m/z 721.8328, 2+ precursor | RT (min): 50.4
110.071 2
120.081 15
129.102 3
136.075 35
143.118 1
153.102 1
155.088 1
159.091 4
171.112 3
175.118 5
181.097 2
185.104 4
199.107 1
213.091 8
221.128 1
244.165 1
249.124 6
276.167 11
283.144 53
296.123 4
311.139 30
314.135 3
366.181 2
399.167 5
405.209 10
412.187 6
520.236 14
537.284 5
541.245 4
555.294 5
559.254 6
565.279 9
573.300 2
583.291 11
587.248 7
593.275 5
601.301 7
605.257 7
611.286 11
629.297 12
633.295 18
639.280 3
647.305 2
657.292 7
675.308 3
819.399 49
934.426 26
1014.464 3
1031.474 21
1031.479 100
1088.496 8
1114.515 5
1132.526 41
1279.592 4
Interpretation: YFTPDWLDETR
Estimated confidence: 99%
Calculated mass: 1441.6514 Da
Precursor mass error: -0.2 ppm
Cleavages seen: 9 of 10
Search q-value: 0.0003
Neutral mass: 1441.651 Da
Residues whose order the peaks leave open: W6-L7
Marked peaks:
110.071 2 ?
120.081 15 immonium F
129.102 3 ?
136.075 35 immonium Y
143.118 1 ?
153.102 1 ?
155.088 1 ?
159.091 4 immonium W
171.112 3 int. TP-CO
175.118 5 y1
181.097 2 int. TP-H2O
185.104 4 ?
199.107 1 int. TP
213.091 8 ?
221.128 1 int. FT-CO
244.165 1 ?
249.124 6 int. FT
276.167 11 y2
283.144 53 a2
296.123 4 int. TPD-H2O
311.139 30 b2
314.135 3 int. TPD
366.181 2 ?
399.167 5 int. PDW
405.209 10 y3
412.187 6 b3
520.236 14 y4
537.284 5 ?
541.245 4 ?
555.294 5 ?
559.254 6 ?
565.279 9 ?
573.300 2 ?
583.291 11 ?
587.248 7 ?
593.275 5 ?
601.301 7 ?
605.257 7 ?
611.286 11 ?
629.297 12 ?
633.295 18 ?
639.280 3 ?
647.305 2 ?
657.292 7 ?
675.308 3 ?
819.399 49 y6
934.426 26 y7
1014.464 3 ?
1031.474 21 ?
1031.479 100 y8
1088.496 8 ?
1114.515 5 y9-H2O
1132.526 41 y9
1279.592 4 y10

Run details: Proteins were proteolysed with trypsin.